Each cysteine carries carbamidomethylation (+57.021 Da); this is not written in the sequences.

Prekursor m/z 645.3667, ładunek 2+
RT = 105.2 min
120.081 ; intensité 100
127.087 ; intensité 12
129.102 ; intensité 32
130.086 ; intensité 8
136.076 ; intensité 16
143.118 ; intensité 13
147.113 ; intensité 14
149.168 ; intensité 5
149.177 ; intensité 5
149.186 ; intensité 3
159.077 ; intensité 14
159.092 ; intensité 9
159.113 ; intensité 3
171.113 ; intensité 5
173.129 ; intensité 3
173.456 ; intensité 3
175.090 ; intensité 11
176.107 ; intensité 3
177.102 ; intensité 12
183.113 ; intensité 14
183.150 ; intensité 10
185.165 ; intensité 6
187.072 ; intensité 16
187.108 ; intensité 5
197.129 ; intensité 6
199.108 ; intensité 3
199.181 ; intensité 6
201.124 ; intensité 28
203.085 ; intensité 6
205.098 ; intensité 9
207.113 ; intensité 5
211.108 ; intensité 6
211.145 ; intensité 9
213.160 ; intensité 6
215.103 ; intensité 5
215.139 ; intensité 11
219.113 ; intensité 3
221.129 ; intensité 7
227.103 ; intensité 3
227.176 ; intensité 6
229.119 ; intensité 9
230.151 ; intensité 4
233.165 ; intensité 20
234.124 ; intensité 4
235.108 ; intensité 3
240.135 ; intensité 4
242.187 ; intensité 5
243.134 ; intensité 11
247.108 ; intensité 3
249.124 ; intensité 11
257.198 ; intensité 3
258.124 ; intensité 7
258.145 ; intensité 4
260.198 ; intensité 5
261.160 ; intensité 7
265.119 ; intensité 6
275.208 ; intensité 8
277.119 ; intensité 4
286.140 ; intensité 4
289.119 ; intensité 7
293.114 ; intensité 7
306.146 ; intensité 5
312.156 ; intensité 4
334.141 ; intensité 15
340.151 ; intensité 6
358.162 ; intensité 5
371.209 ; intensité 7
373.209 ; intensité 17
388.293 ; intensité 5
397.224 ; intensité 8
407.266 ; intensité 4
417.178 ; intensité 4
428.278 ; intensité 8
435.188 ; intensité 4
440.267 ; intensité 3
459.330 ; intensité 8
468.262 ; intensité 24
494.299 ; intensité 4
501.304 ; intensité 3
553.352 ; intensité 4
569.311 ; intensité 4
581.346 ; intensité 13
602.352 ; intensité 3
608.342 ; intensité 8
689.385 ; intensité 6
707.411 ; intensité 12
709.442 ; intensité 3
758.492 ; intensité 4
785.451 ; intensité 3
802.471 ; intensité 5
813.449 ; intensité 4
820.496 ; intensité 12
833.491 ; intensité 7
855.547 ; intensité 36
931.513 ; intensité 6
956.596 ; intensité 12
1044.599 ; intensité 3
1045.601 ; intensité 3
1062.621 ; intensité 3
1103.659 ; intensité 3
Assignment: DAFTPIWALKK
Confidence: secure, 99%
PTMs: none | Calculated monoisotopic mass: 1288.7180 Da | Share of listed intensity explained: 42% | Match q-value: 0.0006 | Source protein: Glutamate dehydrogenase (gluD, D5RE87) | Protein's organism: Fusobacterium nucleatum | Measured neutral mass: 1288.719 Da | Residues whose order the peaks leave open: D1-A2, I6-W7
Explained peaks:
120.081  imm. F
855.547  y(7)
129.102  y(1)-H2O
468.262  int PIWA
187.072  b(2)
334.141  b(3)
159.077  a(2)
147.113  y(1)
581.346  int PIWAL
956.596  y(8)
159.092  imm. W
275.208  y(2)
130.086  y(1)-NH3
459.330  y(4)
397.224  int PIW
428.278  y(7)²⁺
371.209  int IWA
388.293  y(3)
306.146  a(3)
758.492  y(6)
435.188  b(4)
417.178  b(4)-H2O
1103.659  y(9)
709.442  int PIWALK
257.198  y(2)-H2O

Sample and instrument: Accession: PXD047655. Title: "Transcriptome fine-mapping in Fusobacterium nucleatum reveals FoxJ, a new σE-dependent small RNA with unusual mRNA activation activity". Source species: Fusobacterium nucleatum subsp. nucleatum ATCC 23726. The sample: strain: ATCC 23726; material: cells; genome: NZ_CP028109.1. Proteolysis: trypsin. Acquisition: HCD on Orbitrap Fusion.